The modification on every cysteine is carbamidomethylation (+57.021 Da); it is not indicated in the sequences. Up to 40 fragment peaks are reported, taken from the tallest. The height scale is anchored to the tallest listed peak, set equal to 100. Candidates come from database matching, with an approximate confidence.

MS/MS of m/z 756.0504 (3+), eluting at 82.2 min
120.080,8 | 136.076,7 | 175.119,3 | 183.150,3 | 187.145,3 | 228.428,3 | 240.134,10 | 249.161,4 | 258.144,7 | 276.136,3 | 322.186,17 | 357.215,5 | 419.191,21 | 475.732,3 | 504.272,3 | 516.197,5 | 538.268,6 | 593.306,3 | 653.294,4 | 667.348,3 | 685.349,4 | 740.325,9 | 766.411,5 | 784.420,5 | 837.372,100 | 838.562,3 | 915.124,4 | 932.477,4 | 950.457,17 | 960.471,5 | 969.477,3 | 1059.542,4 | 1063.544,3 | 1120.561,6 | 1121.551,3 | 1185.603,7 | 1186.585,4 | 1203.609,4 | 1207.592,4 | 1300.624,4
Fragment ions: {"120.080": "imm F", "175.119": "y1", "240.134": "b3-H2O", "258.144": "b3", "276.136": "int FQ", "322.186": "y2", "357.215": "b4", "419.191": "y7++", "475.732": "y8++", "516.197": "int PSDTD", "538.268": "y4", "653.294": "y5", "667.348": "b7-H2O", "685.349": "b7", "740.325": "y6", "766.411": "b8-H2O", "784.420": "b8", "837.372": "y7", "950.457": "y8", "1059.542": "b10", "1063.544": "y9", "1120.561": "y10", "1185.603": "b12-H2O", "1186.585": "b12-NH3", "1203.609": "b12", "1207.592": "y11"}
Assignment: ASVVAQEVFQSGIIPSDTDFR - near certain
Modified residues: none
Calculated mass: 2265.1277 Da
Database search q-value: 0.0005
Observed mass: 2265.129 Da
Peptide ends: one end was not made by the enzyme

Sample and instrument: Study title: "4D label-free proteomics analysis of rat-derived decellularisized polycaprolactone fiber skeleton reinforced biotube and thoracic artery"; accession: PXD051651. The sample was taken from Rattus norvegicus. Sample details: material: decellularized polycaprolactone fiber reinforced biotube. Peptides were generated by digestion with trypsin. Instrument: Orbitrap Fusion, HCD.